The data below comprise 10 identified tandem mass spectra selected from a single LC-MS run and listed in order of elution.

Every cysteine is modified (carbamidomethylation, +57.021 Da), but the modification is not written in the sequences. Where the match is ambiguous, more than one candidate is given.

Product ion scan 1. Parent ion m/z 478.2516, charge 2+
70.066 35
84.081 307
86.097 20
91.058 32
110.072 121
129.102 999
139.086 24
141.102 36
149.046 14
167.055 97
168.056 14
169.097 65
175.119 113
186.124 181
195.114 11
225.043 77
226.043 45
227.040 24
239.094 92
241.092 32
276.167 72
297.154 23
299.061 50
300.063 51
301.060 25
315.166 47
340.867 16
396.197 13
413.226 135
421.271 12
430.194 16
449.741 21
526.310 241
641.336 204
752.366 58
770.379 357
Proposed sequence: GKEDIHTR (very high)
Mods: none
Calculated monoisotopic mass: 954.4883 Da
Precursor error: +0.4 ppm
Order not shown by the fragments: none
What each peak is: {"immonium K-NH3": 84.08, "immonium L/I": 86.10, "immonium H": 110.07, "b2-NH3": 169.10, "y1": 175.12, "b2": 186.12, "y2": 276.17, "b3-H2O": 297.15, "b3": 315.17, "y3-NH3": 396.20, "y3": 413.23, "b4": 430.19, "y7^2": 449.74, "y4": 526.31, "y5": 641.34, "y6-H2O": 752.37, "y6": 770.38}

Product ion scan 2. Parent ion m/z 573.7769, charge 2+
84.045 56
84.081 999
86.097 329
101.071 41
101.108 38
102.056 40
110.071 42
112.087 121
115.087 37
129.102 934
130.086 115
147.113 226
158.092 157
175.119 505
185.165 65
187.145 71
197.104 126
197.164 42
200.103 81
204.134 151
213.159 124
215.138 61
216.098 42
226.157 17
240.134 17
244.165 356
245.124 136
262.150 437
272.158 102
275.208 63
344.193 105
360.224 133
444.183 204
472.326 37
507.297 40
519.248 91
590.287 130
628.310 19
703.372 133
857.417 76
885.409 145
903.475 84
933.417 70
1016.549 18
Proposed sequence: GRDDLAAGESR (very high)
Mods: none
Calculated monoisotopic mass: 1145.5425 Da
Precursor error: -2.8 ppm
Order not shown by the fragments: G1-R2, A7-E9
What each peak is: {"immonium E-H2O": 84.05, "immonium L/I": 86.10, "immonium E": 102.06, "immonium R-NH3": 112.09, "y1-NH3": 158.09, "y1": 175.12, "b2-NH3": 197.10, "int. AAG": 200.10, "y2-NH3": 245.12, "y2": 262.15, "b4": 444.18, "y5": 519.25, "y6": 590.29, "b6": 628.31, "y7": 703.37, "b9": 885.41, "y9": 933.42}

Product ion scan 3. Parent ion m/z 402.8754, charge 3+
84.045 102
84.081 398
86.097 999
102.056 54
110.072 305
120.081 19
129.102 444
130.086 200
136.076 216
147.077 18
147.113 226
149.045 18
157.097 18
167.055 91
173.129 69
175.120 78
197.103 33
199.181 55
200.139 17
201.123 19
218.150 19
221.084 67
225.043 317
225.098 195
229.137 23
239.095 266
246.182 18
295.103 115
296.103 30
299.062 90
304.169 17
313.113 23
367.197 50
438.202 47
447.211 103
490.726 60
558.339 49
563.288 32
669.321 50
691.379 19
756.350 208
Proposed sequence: ILSHSSSQGYK (very high)
Mods: none
Calculated monoisotopic mass: 1205.6041 Da
Precursor error: +0.3 ppm
Order not shown by the fragments: S6-Q8, G9-Y10
What each peak is: {"immonium Q-NH3": 84.05, "immonium K-NH3": 84.08, "immonium L/I": 86.10, "immonium H": 110.07, "y1-H2O": 129.10, "y1-NH3": 130.09, "immonium Y": 136.08, "y2-NH3^2": 147.08, "y1": 147.11, "int. LS-CO": 173.13, "int. SH-CO": 197.10, "a2": 199.18, "int. LS": 201.12, "int. SH": 225.10, "y3": 367.20, "y8-H2O^2": 438.20, "y8^2": 447.21, "y9^2": 490.73, "y6": 669.32, "y7": 756.35}

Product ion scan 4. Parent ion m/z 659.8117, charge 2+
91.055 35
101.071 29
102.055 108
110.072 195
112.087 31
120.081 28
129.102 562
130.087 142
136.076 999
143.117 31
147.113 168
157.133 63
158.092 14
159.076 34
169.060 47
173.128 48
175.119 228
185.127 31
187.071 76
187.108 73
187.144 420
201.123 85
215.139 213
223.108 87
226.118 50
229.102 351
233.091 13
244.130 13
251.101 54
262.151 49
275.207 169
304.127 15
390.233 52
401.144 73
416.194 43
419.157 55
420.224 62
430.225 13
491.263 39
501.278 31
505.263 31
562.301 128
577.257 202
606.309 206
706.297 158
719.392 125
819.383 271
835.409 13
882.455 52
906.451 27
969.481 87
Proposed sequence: EGYSYITDDKK (very high)
Mods: none
Calculated monoisotopic mass: 1317.6089 Da
Precursor error: -0.0 ppm
Order not shown by the fragments: E1-G2
What each peak is: {"a1": 102.06, "y1-H2O": 129.10, "y1-NH3": 130.09, "immonium Y": 136.08, "y1": 147.11, "a2": 159.08, "b2-H2O": 169.06, "b2": 187.07, "y2": 275.21, "y3": 390.23, "b4-H2O": 419.16, "y4": 505.26, "y5": 606.31, "y6": 719.39, "y7": 882.46, "y8": 969.48}

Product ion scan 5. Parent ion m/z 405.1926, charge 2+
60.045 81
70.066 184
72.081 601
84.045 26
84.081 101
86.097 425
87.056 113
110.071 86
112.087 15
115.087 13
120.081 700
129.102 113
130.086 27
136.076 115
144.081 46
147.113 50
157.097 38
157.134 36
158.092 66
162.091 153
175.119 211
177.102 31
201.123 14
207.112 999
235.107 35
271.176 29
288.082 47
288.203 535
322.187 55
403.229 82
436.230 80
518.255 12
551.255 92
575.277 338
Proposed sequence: SFGDDLR (very high)
Mods: none
Calculated monoisotopic mass: 808.3715 Da
Precursor error: -1.1 ppm
Order not shown by the fragments: S1-F2
What each peak is: {"a1": 60.05, "immonium L/I": 86.10, "immonium R-NH3": 112.09, "immonium F": 120.08, "y1-NH3": 158.09, "y1": 175.12, "a2": 207.11, "b2": 235.11, "y2-NH3": 271.18, "int. GDD": 288.08, "y2": 288.20, "y3": 403.23, "y4": 518.26, "y5": 575.28}

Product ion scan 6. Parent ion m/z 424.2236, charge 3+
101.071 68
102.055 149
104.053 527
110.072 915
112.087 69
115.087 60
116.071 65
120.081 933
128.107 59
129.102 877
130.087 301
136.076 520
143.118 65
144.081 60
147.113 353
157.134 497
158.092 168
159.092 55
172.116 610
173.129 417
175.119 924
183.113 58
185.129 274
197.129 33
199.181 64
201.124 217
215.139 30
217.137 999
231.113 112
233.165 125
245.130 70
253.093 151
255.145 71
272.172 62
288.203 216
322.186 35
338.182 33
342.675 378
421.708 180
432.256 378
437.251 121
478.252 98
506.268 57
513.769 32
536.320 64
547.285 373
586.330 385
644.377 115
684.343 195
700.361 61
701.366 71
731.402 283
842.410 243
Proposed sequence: MIALGTHDGTVR (very high)
Mods: none
Calculated monoisotopic mass: 1269.6500 Da
Precursor error: -0.8 ppm
Order not shown by the fragments: M1-I2, G5-T6, G9-V11
What each peak is: {"immonium M": 104.05, "immonium H": 110.07, "immonium R-NH3": 112.09, "int. IA-CO": 157.13, "y1-NH3": 158.09, "int. TV-CO": 173.13, "y1": 175.12, "int. TV-H2O": 183.11, "int. IA": 185.13, "int. TV": 201.12, "a2": 217.14, "b2": 245.13, "int. HD": 253.09, "y6^2": 342.68, "y8^2": 421.71, "y4": 432.26, "y9^2": 478.25, "y10^2": 513.77, "y5": 547.29, "y6": 684.34, "y8": 842.41}

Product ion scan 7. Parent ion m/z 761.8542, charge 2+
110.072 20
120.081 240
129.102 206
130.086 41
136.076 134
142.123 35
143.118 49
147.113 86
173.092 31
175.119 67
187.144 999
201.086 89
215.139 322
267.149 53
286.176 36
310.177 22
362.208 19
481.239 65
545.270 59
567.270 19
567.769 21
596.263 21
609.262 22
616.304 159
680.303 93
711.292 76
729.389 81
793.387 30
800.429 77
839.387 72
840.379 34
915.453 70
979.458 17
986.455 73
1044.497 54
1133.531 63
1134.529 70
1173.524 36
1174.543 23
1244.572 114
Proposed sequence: TIAEEDAIAAESM(+15.99)R (very high)
Mods: oxidation on M13
Calculated monoisotopic mass: 1521.6981 Da
Precursor error: -2.8 ppm
Order not shown by the fragments: T1-I2, D6-A7, A10-M13
What each peak is: {"int. AE-CO": 173.09, "y1": 175.12, "a2": 187.14, "int. AE": 201.09, "b2": 215.14, "b3": 286.18, "y5-CH4SO": 545.27, "y5": 609.26, "y6-CH4SO": 616.30, "y6": 680.30, "y7-CH4SO": 729.39, "y7": 793.39, "y8-CH4SO": 800.43, "y9-CH4SO": 915.45, "y9": 979.46, "y10-CH4SO": 1044.50, "y12-CH4SO": 1244.57}

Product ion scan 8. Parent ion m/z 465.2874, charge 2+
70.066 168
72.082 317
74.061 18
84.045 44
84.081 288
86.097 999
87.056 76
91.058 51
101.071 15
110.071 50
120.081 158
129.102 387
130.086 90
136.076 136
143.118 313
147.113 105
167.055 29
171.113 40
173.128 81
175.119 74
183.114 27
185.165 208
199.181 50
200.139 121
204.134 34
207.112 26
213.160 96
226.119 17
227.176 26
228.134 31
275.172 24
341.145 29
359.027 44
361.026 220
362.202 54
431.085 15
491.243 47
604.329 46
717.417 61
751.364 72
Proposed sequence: VLLLESAGK (very high)
Mods: none
Calculated monoisotopic mass: 928.5593 Da
Precursor error: +1.0 ppm
Order not shown by the fragments: V1-L2
What each peak is: {"immonium V": 72.08, "immonium E-H2O": 84.05, "immonium K-NH3": 84.08, "immonium L/I": 86.10, "y1-H2O": 129.10, "y1-NH3": 130.09, "y1": 147.11, "a2": 185.17, "int. LL-CO": 199.18, "y2": 204.13, "b2": 213.16, "int. LL": 227.18, "y3": 275.17, "y4": 362.20, "y5": 491.24, "y6": 604.33, "y7": 717.42}

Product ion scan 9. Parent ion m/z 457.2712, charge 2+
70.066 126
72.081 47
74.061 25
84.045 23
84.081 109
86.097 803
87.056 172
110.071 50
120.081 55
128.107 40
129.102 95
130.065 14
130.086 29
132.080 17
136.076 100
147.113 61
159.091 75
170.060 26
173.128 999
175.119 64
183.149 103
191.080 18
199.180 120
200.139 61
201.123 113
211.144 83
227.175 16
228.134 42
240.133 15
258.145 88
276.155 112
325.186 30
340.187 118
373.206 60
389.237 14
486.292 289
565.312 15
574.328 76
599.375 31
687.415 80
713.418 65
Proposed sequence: SLNLPIEK (very high)
Mods: none
Calculated monoisotopic mass: 912.5280 Da
Precursor error: -0.2 ppm
Order not shown by the fragments: S1-L2
What each peak is: {"immonium P": 70.07, "immonium E-H2O": 84.05, "immonium K-NH3": 84.08, "immonium L/I": 86.10, "immonium N": 87.06, "y1-H2O": 129.10, "y1-NH3": 130.09, "y1": 147.11, "a2": 173.13, "int. LP-CO": 183.15, "int. LN-CO": 200.14, "b2": 201.12, "int. LP": 211.14, "int. LN": 228.13, "y2-H2O": 258.15, "y2": 276.16, "int. NLP": 325.19, "int. PIE": 340.19, "y3": 389.24, "y4": 486.29, "y5": 599.38, "y6": 713.42}

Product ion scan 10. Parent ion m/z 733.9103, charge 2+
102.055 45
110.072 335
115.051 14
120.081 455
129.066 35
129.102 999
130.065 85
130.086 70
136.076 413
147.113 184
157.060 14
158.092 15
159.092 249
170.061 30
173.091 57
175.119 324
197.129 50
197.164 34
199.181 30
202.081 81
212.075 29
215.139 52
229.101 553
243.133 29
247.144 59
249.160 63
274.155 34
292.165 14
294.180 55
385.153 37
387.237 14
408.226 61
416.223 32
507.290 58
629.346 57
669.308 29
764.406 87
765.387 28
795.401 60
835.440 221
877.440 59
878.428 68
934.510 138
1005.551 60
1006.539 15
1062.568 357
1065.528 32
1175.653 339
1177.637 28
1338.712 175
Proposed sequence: KYLGAVAFNNITR (very high)
Mods: none
Calculated monoisotopic mass: 1465.8041 Da
Precursor error: +1.3 ppm
Order not shown by the fragments: F8-T12
What each peak is: {"immonium F": 120.08, "int. GA": 129.07, "immonium Y": 136.08, "y1-NH3": 158.09, "y1": 175.12, "int. IT-H2O": 197.13, "int. IT": 215.14, "b2-H2O": 274.16, "b2": 292.17, "b3-H2O": 387.24, "y6": 764.41, "y7": 835.44, "y8": 934.51, "y9": 1005.55, "y10": 1062.57, "y11": 1175.65, "y12": 1338.71}

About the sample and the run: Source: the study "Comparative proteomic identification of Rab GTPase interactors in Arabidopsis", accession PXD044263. Derived from Arabidopsis thaliana. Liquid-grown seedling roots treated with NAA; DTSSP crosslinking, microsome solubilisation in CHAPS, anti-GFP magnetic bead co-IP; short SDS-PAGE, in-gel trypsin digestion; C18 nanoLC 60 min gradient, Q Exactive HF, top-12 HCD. Sample details: strain: Col-0; material: roots; treatment: naphthyl acetic acid; dose: 5 µM; time: 3 days after treatment (17 days growth); medium: 0.3x Murashige and Skoog, 1% sucrose, liquid; extract: anti-GFP co-immunoprecipitation of crosslinked microsomes. Cleavage enzyme: trypsin.